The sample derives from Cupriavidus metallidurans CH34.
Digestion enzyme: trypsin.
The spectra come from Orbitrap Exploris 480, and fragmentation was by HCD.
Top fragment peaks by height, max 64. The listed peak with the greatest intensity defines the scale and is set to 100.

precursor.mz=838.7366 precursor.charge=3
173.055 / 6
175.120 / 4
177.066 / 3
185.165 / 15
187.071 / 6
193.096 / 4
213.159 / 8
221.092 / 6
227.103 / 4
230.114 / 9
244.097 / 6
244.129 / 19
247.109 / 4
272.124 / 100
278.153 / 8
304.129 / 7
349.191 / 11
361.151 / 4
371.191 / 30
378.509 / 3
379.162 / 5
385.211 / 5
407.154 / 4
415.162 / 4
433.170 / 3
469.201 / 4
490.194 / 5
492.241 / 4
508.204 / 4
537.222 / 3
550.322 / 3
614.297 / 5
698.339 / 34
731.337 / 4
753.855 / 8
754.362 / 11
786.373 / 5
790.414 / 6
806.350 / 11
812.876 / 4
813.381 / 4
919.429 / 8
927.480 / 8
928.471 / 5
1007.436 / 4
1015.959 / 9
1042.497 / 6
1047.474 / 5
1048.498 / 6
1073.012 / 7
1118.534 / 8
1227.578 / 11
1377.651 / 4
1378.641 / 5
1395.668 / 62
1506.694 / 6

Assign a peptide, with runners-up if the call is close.
DGVVIGEGYTQPAGQDHAEIQAMK (prob. 99%)

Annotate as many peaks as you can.
  278.15 y2
  349.19 y3
  790.41 y7
  927.48 y8
  1042.50 y9
  1227.58 y11
  614.30 y11(2+)
  1395.67 y13
  698.34 y13(2+)
  1015.96 y19(2+)
  173.06 b2
  272.12 b3
  371.19 b4
  1377.65 y13-H2O
  1378.64 y13-NH3
  1506.69 y14-NH3
  753.86 y14-NH3(2+)
  1007.44 y19-NH3(2+)
  244.13 a3
  185.17 int(VI-CO)
  187.07 int(GE)
  193.10 int(GY-CO)
  213.16 int(VI)
  221.09 int(GY)
  230.11 int(TQ)
  407.15 int(GEGY)
  469.20 int(PAGQD)
  754.36 y14-NH3(2+) isotope